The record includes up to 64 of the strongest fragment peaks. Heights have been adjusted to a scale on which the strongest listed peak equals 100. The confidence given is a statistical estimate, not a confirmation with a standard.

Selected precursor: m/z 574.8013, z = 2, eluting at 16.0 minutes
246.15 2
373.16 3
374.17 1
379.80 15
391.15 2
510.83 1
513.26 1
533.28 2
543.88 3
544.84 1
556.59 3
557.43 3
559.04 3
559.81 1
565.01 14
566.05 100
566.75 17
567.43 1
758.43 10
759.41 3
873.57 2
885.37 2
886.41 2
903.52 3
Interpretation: QFDPKTGEVK - 99%
Formula: C51H81N13O17
Monoisotopic mass: 1147.5873 Da
Error: +0.6 ppm
Bond coverage: 2 of 9
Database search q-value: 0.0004
Peak assignments: 246.15 -> y2+, 373.16 -> b3-H2O+, 379.80 -> y7++, 391.15 -> b3+, 566.05 -> parent-H2O++, 566.75 -> parent-NH3++, 758.43 -> y7+, 759.41 -> y7+ M+1, 885.37 -> b8-H2O+, 886.41 -> b8-NH3+, 903.52 -> b8+

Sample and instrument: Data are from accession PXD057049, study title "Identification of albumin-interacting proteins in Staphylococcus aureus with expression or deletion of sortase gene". Species sampled: Staphylococcus aureus. Enzymatic digestion was performed using trypsin. The instrument in this experiment was LTQ Orbitrap Elite; ions were fragmented by CID. Fragment m/z values are accurate only to about 0.5.